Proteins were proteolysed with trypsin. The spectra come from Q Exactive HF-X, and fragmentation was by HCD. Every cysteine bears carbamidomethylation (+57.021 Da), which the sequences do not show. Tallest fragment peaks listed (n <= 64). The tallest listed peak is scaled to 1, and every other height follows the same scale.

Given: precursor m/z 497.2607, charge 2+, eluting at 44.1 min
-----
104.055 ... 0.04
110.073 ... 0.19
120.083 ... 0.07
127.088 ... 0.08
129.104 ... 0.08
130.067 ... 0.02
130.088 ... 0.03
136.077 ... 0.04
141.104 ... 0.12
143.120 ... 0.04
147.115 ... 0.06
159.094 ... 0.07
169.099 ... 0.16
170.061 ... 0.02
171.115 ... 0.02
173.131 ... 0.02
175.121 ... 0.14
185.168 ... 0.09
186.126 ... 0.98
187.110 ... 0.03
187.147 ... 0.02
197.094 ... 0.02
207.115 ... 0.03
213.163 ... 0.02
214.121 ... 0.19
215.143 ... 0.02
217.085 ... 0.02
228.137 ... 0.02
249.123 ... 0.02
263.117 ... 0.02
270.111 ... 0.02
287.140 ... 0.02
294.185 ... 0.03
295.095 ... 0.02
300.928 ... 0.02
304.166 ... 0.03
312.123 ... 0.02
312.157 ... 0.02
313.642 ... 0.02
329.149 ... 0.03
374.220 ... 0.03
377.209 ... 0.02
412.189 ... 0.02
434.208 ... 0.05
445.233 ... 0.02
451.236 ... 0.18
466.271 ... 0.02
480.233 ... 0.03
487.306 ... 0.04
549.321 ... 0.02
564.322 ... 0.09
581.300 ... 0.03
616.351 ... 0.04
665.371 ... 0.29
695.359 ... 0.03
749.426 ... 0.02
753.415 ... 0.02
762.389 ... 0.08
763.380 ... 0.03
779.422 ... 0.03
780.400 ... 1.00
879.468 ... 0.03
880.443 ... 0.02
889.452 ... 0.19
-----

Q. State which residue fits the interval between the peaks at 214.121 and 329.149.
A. The separation is 115.028, consistent with aspartate (D) at residue mass 115.027.

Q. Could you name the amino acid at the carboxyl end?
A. Arginine (R)

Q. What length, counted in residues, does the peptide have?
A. A total of 8 residues.

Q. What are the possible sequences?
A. NVDTIFER (very high)

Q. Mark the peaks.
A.
| m/z | ion |
|---|---|
| 120.083 | imm F |
| 175.121 | y1 |
| 186.126 | a2 |
| 187.147 | TI-CO internal |
| 197.094 | b2-NH3 |
| 214.121 | b2 |
| 215.143 | TI internal |
| 217.085 | DT internal |
| 287.140 | y2-NH3 |
| 304.166 | y2 |
| 312.123 | b3-NH3 |
| 329.149 | b3 |
| 412.189 | b4-H2O |
| 434.208 | y3-NH3 |
| 451.236 | y3 |
| 564.322 | y4 |
| 665.371 | y5 |
| 762.389 | y6-H2O |
| 763.380 | y6-NH3 |
| 780.400 | y6 |
| 879.468 | y7 |

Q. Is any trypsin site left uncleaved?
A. No missed sites.

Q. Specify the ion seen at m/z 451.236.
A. Ion y3 is the peak at m/z 451.236: the last 3 residues (FER), charge 1+.